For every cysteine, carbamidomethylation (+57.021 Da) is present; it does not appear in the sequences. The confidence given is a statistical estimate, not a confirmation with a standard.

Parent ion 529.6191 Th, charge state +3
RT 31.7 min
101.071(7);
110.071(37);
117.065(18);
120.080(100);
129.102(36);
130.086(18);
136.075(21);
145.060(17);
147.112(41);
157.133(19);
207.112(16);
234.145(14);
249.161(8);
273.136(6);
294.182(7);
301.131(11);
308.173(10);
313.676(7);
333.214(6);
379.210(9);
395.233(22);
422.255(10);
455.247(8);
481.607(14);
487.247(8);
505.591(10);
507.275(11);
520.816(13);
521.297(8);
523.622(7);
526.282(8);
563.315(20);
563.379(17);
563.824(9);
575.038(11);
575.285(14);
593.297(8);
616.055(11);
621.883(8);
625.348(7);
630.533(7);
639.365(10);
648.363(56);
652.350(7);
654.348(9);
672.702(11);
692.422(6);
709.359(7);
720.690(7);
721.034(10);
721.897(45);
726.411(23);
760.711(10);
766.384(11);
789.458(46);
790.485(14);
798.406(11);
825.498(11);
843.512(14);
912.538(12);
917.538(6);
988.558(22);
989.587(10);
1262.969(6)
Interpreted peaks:
imm(Q)	101.071
imm(H)	110.071
a(2)	117.065
imm(F)	120.080
y(1)-H2O	129.102
y(1)-NH3	130.086
b(2)	145.060
y(1)	147.112
int GLH	308.173
int GLHA	379.210
y(6)++	395.233
parent-H2O+++	523.622
y(9)++	563.315
y(11)-H2O++	639.365
y(11)++	648.363
y(12)++	721.897
y(6)	789.458
y(8)	988.558
First choice: GSFGLHAQPEFLRK
Estimated probability: 99%
Mods: none | Formula: C73H111N21O19 | Precursor error: -0.7 ppm | Share of listed intensity explained: 52% | Backbone bonds with an ion: 6 of 13 | Protein match: Membrane-associated phosphatidylinositol transfer protein 3 (PITPNM3, Q9BZ71) | Protein positions: 906-919 | Taxon: Homo sapiens | Precursor neutral mass: 1585.835 Da | Residues whose order the peaks leave open: G1-S2, G4-L5, A7-Q8, P9-R13

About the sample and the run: The origin of the sample is Homo sapiens. The digesting enzyme was trypsin. Dissociation method: HCD.